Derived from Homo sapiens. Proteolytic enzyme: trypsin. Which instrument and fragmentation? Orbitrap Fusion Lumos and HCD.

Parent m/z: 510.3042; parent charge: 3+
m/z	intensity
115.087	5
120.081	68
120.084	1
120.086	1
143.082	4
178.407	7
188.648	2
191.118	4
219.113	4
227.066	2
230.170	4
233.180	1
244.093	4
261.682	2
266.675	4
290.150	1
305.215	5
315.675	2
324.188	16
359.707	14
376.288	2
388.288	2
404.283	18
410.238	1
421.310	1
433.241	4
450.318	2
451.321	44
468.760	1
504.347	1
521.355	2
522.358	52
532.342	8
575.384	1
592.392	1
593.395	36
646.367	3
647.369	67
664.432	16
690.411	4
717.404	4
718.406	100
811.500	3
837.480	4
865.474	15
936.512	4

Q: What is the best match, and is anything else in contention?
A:
* [TMTpro]-VQDAFAAAK[TMTpro], probability 99%

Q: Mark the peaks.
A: 451.321: y_1+; 522.358: y_2+; 261.682: y_2++; 593.395: y_3+; 664.432: y_4+; 811.500: y_5+; 404.283: b_1+; 532.342: b_2+; 647.369: b_3+; 718.406: b_4+; 865.474: b_5+; 936.512: b_6+; 575.384: y_3-H2O+; 376.288: a_1+; 504.347: a_2+; 690.411: a_4+; 837.480: a_5+; 115.087: AA-CO internal; 143.082: AA internal; 191.118: AF-CO internal; 219.113: AF internal; 244.093: QD internal; 290.150: AFA internal; 120.081: imm F; 305.215: intact tag

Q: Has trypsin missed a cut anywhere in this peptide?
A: Count: 0.

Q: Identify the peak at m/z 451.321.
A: m/z 451.321 represents y_1+, namely the last residue (K), charge 1+.

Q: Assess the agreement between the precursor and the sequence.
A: Theoretical m/z 510.3042; mass error +0.1 ppm.

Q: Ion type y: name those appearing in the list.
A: y1, y2, y3, y4 and y5.